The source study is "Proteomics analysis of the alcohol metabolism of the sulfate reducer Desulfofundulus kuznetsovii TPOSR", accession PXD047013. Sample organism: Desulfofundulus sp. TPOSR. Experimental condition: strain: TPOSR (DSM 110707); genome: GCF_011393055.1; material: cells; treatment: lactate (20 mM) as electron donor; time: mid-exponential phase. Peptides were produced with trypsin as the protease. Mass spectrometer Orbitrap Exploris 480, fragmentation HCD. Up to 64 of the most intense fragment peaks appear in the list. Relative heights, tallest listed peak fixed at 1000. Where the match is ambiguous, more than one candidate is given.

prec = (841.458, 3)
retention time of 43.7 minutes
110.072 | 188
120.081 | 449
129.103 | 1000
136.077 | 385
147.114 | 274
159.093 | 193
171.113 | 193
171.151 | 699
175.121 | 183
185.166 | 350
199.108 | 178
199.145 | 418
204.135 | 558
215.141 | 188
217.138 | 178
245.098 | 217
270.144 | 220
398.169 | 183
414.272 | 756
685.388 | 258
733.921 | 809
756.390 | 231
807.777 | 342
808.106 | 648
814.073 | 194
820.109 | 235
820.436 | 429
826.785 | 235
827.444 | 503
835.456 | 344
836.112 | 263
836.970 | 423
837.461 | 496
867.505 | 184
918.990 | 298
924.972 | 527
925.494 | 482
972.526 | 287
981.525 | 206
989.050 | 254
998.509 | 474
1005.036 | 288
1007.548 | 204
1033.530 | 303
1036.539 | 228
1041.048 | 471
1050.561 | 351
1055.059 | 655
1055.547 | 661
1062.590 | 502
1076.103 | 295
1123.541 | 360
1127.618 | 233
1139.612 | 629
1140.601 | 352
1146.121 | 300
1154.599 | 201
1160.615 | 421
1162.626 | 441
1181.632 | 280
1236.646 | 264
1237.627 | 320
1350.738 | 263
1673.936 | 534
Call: TPAEFNEVRLPYPNVVFIPLGK with a sodium ion in place of a proton (+21.982 Da) (unlocalised)
How sure: uncertain
Neutral mass: 2521.352 Da
Peak annotations: 147.114 y1, 204.135 y2, 414.272 y4, 989.050 y17²⁺, 1062.590 y18²⁺, 1162.626 y20²⁺, 807.777 y21³⁺, 199.108 b2, 270.144 b3, 924.972 b16²⁺, 998.509 b17²⁺, 1055.059 b18²⁺, 129.103 y1-H2O, 171.113 a2, 835.456 precursor-H2O³⁺, 120.081 immonium F, 136.077 immonium Y, 808.106 y21³⁺+i